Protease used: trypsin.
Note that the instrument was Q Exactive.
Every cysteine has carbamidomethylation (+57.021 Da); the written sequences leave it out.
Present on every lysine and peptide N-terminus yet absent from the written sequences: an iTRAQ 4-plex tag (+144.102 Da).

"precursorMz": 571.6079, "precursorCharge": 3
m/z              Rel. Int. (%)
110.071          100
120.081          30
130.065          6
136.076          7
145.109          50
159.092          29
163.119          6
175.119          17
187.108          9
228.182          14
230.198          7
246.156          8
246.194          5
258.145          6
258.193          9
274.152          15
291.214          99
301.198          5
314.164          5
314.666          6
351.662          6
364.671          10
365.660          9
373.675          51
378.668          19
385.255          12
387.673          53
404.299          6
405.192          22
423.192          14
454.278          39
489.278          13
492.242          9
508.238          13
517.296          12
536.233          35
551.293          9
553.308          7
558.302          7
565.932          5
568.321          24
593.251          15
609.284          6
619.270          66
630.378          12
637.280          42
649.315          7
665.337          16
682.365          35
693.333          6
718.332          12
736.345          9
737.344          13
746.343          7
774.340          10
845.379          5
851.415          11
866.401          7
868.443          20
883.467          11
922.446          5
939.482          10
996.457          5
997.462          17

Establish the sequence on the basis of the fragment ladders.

The precursor's neutral mass is 1711.802 Da, given m/z 571.6079 and charge 3+.

y ions read from the C-terminal end; the starting point is water plus a proton (19.018):
y1 291.214: +272.196 = K(+144.10)
y2 454.278: +163.064 = Y
y3 568.321: +114.043 = N
y4 682.365: +114.044 = N
y5 868.443: +186.078 = W
y6 939.482: +71.039 = A
From the final y ion to the full peptide (MH+): 773.33 = a gap, not read here

b-ion ladder, read starting at the N-terminus, from a single proton (1.007):
b1 274.152: +273.145 = E with the terminal +144.10
b2 405.192: +131.040 = M
b3 536.233: +131.041 = M
b4 637.280: +101.047 = T
b5 774.340: +137.060 = H
b6 845.379: +71.039 = A

The matched peptide is EMMTHAWNNYK, calculated mass 1711.805 Da.

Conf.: high
Peak labels: 110.071 H immonium, 136.076 Y immonium, 145.109 intact tag, 159.092 W immonium, 246.156 a1, 274.152 b1, 291.214 y1, 378.668 b5-H2O^2, 387.673 b5^2, 405.192 b2, 423.192 b6^2, 454.278 y2, 508.238 a3, 536.233 b3, 551.293 y3-NH3, 565.932 precursor-NH3^3, 568.321 y3, 609.284 a4, 619.270 b4-H2O, 637.280 b4, 665.337 y4-NH3, 682.365 y4, 746.343 a5, 774.340 b5, 845.379 b6, 851.415 y5-NH3, 868.443 y5, 922.446 y6-NH3, 939.482 y6